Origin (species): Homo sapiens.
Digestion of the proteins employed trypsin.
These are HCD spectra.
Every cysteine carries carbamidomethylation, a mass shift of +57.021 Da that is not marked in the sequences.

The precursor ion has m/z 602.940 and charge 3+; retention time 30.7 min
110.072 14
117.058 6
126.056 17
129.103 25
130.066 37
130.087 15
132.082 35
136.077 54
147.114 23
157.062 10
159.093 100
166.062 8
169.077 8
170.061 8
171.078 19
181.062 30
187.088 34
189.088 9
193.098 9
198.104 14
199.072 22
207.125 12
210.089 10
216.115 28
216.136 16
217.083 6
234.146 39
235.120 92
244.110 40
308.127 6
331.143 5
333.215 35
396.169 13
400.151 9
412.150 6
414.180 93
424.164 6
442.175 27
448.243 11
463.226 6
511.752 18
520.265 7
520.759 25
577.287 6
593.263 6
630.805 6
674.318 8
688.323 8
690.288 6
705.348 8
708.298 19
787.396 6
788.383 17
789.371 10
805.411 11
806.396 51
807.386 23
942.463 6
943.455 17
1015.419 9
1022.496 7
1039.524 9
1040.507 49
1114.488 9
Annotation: immonium H 110.072, y1-H2O 129.103, y1-NH3 130.087, immonium Y 136.077, y1 147.114, immonium W 159.093, a2 189.088, b2-H2O 199.072, int PH-CO 207.125, y4-NH3^2 216.115, y2-H2O 216.136, b2 217.083, y2 234.146, int PH 235.120, int GW 244.110, int SGY 308.127, int SGW 331.143, y3 333.215, b4-H2O 442.175, y4 448.243, y8-H2O^2 463.226, y9-H2O^2 511.752, y9^2 520.759, y5 577.287, y11^2 630.805, y12^2 674.318, y6-NH3 688.323, y6 705.348, int PHTQEN(deam) 708.298, y7-H2O 788.383, y7-NH3 789.371, y7 806.396, y8 943.455, y9-H2O 1022.496, y9 1040.507
Ranked matches:
* ESGWSGYPHTQEN(deam)VSK (confidence 99%)
PTMs: deamidation on N13
Formula: C78H111N21O29
Calculated monoisotopic mass: 1805.7857 Da
Bond coverage: 12 of 15
Order not fixed by the main ion series: E1-S2, G3-W4, G6-Y7